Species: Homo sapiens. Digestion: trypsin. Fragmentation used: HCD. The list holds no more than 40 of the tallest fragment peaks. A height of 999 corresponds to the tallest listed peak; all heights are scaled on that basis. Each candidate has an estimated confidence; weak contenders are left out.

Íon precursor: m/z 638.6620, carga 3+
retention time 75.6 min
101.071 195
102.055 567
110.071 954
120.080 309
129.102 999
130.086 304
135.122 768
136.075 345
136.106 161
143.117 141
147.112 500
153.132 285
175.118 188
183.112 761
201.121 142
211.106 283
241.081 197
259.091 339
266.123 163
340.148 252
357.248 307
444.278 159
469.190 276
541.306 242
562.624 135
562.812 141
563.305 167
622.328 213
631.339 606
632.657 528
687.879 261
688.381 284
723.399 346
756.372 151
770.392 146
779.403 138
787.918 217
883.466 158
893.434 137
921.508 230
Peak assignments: y1 +K at 147.112 | y7 at 883.466 | y9++ +QL at 562.812 | y10++ +H at 631.339 | y11++ +L at 687.879 | y12++ +A at 723.399 | y13++ +E at 787.918 | b2 +(pyro)-QV at 211.106 | b3 +E at 340.148 | b4 +E at 469.190 | y1-H2O at 129.102 | y1-NH3 at 130.086 | y10-H2O++ at 622.328 | y13-NH3++ at 779.403 | a2 at 183.112 | parent-H2O+++ at 632.657 | int. EE-H2O at 241.081 | int. EE at 259.091 | int. HQ at 266.123 | immonium Q at 101.071 | immonium E at 102.055 | immonium H at 110.071 | y11++ isotope at 688.381
Top candidate: (pyro)-QVEEALHQLHARDKEK
Est. probability: 99%
Runners-up: none
Chemical formula: C82H132N26O27
Error: -5.9 ppm
Order taken from the database: Q1-V2, Q8-L9, H10-E15